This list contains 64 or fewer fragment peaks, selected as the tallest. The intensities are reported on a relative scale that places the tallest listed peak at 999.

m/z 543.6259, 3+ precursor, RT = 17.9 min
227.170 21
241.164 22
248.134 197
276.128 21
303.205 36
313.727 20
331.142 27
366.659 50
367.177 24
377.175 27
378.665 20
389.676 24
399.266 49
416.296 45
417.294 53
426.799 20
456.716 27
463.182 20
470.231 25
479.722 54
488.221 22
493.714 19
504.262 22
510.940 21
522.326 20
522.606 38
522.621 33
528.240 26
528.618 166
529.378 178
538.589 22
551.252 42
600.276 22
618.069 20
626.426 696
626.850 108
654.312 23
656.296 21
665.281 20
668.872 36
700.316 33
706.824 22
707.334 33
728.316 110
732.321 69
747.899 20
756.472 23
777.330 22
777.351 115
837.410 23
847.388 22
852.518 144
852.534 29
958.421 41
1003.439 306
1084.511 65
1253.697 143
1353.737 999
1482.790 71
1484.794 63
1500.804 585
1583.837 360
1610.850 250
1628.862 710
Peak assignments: 416.30: y3, 529.38: y4, 626.43: y5, 313.73: y5^2+, 852.53: y7, 626.85: y10^2+, 1353.74: y11, 1500.80: y12, 276.13: b2, 377.18: b3, 777.35: b6, 1003.44: b8, 399.27: y3-NH3, 668.87: y11-NH3^2+, 1482.79: y12-H2O, 488.22: b4-H2O, 493.71: b8-NH3^2+, 248.13: a2, 1628.86: precursor
Call: [Carbamidomethyl]-AFTERDPEPIIKR
Probability: 0.40
Competing matches: [Carbamidomethyl]-AFTERDPEPILKR, 0.40
Leucine and isoleucine cannot be told apart here.
Observed mass: 1627.856 Da

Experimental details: Digestion protease: trypsin.